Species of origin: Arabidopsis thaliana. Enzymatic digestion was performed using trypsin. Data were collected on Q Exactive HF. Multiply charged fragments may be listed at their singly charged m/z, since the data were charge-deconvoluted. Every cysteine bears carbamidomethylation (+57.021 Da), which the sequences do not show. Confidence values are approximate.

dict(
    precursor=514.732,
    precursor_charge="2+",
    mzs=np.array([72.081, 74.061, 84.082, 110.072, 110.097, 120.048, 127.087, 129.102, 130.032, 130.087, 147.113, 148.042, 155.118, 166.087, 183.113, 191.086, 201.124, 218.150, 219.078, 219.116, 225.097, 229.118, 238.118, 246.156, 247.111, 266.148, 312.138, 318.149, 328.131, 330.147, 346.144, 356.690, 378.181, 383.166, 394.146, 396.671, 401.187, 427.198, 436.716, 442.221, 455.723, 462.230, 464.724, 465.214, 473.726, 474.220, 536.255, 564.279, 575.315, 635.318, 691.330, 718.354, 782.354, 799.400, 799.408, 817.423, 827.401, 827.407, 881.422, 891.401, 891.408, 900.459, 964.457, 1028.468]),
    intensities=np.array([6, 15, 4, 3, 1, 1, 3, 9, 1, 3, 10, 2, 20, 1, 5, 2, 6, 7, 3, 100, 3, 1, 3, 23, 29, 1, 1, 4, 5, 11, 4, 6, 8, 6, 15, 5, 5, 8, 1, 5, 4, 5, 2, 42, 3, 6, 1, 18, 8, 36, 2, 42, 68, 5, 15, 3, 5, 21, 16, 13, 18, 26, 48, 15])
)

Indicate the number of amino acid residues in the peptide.
Residues: 9.

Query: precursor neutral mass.
Take the m/z, subtract 1.00728, multiply what remains by 2, and you get 1027.449 Da.

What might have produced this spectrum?
M[Oxidation]VM[Oxidation]AVSCAK - very strong

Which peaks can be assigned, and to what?
219.116 (a2), 782.354 (y7), 718.354 (y7-64), 465.214 (y4), 635.318 (y6), 247.111 (b2), 564.279 (y5), 881.422 (y8), 394.146 (b3), 330.147 (b3-64), 147.113 (y1), 129.102 (y1-18), 378.181 (y3), 218.150 (y2), 201.124 (y2-17), 72.081 (V immonium), 383.166 (y7-17^2), 183.113 (b2-64), 401.187 (b4-64), 84.082 (K-17 immonium), 318.149 (internal VM[Oxidation]A), 130.087 (y1-17), 817.423 (y8-64), 219.078 (internal M[Oxidation]A), 191.086 (internal M[Oxidation]A-28), 120.048 (a1)

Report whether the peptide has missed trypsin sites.
Zero missed sites.

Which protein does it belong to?
Methylcrotonoyl-CoA carboxylase beta chain, mitochondrial (MCCB, Q9LDD8), residues 449 to 457; it is shared, with other genes numbering 2.

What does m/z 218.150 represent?
Identity of m/z 218.150: y2 - the last 2 residues (AK), charge 1+.

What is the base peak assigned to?
Assignment for m/z 219.116: a2, i.e. the first 2 residues (MV), charge 1+, minus CO.